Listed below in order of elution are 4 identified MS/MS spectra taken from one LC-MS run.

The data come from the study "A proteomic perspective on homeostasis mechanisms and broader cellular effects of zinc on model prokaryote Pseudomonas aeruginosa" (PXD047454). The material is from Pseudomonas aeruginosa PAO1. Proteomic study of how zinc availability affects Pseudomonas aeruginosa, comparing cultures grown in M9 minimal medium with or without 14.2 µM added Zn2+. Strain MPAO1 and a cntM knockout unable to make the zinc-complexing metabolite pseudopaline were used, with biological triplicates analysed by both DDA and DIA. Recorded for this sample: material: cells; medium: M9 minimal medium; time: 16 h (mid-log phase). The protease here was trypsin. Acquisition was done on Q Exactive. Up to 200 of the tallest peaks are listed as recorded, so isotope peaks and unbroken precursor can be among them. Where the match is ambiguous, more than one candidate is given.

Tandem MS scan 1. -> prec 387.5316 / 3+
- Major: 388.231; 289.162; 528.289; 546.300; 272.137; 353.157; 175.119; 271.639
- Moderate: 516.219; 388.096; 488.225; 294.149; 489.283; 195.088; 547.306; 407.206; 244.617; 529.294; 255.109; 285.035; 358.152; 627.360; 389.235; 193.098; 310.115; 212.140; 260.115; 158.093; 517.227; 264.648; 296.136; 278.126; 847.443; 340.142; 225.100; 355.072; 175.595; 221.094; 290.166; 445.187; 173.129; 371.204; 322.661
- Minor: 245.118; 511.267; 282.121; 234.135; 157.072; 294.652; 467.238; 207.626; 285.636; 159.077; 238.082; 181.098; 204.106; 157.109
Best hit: ASHGYVGTVNR
P(correct): 99%
Elemental formula: C49H77N17O16 | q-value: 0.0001 | Protein: Efflux pump membrane transporter (mexF, Q9I0Y8) | Stretches of unproven order: A1-S2, T8-V9
Assigned peaks: 157.109 y1-H2O | 158.093 y1-NH3 | 159.077 b2 | 175.119 y1 | 193.098 internal-GY-CO | 195.088 internal-HG | 221.094 internal-GY | 225.100 internal-SH | 264.648 y5-H2O^2 | 272.137 y2-NH3 | 278.126 b3-H2O | 282.121 internal-SHG | 289.162 y2 | 290.166 y2+i | 296.136 b3 | 353.157 b4 | 358.152 internal-HGY | 371.204 y3-NH3 | 488.225 a5 | 489.283 y4 | 516.219 b5 | 528.289 y5-H2O | 529.294 y5-H2O+i | 546.300 y5 | 547.306 y5+i | 627.360 y6-H2O | 847.443 y8-H2O

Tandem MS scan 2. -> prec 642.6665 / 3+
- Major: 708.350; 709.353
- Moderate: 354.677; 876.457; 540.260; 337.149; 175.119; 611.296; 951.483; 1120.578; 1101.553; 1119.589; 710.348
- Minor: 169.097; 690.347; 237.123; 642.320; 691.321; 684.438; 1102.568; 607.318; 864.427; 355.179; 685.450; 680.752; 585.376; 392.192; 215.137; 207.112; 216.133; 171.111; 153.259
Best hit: AADIVHTPAVSGVPASFMR
P(correct): 99%
Elemental formula: C85H136N24O25S | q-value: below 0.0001 | Protein: Uncharacterized protein (PA0660, Q9I5R1) | Stretches of unproven order: A1-H6, T7-A9, V10-G12, S16-M18
Assigned peaks: 169.097 internal-PA | 171.111 internal-AV | 175.119 y1 | 354.677 y6^2 | 355.179 y6^2+i | 540.260 y4 | 607.318 b6 | 611.296 y5 | 691.321 y6-NH3 | 708.350 y6 | 709.353 y6+i | 876.457 b9 | 1119.589 b12

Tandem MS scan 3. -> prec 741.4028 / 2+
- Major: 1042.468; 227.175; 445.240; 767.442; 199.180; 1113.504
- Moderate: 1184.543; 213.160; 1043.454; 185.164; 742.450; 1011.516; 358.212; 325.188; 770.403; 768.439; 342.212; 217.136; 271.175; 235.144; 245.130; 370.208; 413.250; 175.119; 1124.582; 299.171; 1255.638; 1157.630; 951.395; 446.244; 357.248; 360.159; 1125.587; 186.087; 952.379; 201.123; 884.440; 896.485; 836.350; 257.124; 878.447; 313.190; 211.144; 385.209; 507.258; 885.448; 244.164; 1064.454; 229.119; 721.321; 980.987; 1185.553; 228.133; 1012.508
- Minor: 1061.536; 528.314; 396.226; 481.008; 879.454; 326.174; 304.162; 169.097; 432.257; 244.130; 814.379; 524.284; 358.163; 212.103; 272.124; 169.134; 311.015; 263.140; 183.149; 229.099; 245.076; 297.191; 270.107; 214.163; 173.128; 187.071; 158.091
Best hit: ILMLDEPAAGLNPK
P(correct): 98%
Elemental formula: C66H112N16O20S | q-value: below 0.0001 | Protein: High-affinity branched-chain amino acid transport ATP-binding protein BraF (braF, P21629) | Stretches of unproven order: L4-D5, P7-A9, L11-N12, P13-K14
Assigned peaks: 199.180 a2 | 227.175 b2 | 244.164 y2 | 325.188 internal-LNP | 358.163 internal-LDE | 358.212 b3 | 360.159 internal-MLD | 524.284 internal-PAAGLN | 528.314 y5 | 767.442 y8 | 768.439 y8+i | 896.485 y9 | 1011.516 b10 | 1255.638 y12
Likely interfering peptide: AGGLAAPMYFAEER (2+), giving 175.119 y1 | 186.087 b3 | 299.171 b4 | 304.162 y2 | 370.208 b5 | 1042.468 y8 | 1113.504 y9 | 1184.543 y10

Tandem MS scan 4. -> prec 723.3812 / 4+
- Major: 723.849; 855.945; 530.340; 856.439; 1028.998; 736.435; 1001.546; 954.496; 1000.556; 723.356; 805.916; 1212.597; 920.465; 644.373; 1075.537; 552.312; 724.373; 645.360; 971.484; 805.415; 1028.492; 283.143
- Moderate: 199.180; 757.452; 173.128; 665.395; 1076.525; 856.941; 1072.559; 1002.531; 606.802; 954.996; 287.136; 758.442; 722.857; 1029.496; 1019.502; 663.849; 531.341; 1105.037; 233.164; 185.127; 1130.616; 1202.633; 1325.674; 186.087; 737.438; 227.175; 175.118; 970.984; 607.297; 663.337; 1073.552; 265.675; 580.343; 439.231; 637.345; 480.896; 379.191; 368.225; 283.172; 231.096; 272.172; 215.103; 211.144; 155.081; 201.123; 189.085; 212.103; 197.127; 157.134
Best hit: VGPGQILAVDTETGQVLHSDDIDNRLK
P(correct): 99%
Elemental formula: C123H204N36O44 | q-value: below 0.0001 | Protein: Glutamate synthase [NADPH] large chain (gltB, Q9HUD5) | Stretches of unproven order: V1-Q5, G14-V16, S19-D21, N24-K27
Assigned peaks: 155.081 internal-GP | 157.134 internal-LA-CO | 185.127 internal-LA | 186.087 internal-GQ | 199.180 internal-IL-CO | 212.103 internal-GPG | 215.103 internal-VD | 227.175 internal-IL | 231.096 internal-TE | 265.675 y4^2 | 287.136 internal-TGQ | 439.231 b5 | 530.340 y4 | 531.341 y4+i | 552.312 b6 | 580.343 internal-PGQILA | 606.802 y10^2 | 645.360 y5 | 663.337 y11^2 | 665.395 b7 | 736.435 b8 | 737.438 b8+i | 758.442 y6 | 805.415 y14^2 | 805.916 y14^2+i | 855.945 y15^2 | 920.465 y16^2 | 970.984 y17^2 | 971.484 y8-NH3 | 1019.502 y18-H2O^2 | 1028.492 y18^2 | 1028.998 y18^2+i | 1029.496 y18^2+2i | 1075.537 y9 | 1105.037 y20-NH3^2 | 1212.597 y10 | 1325.674 y11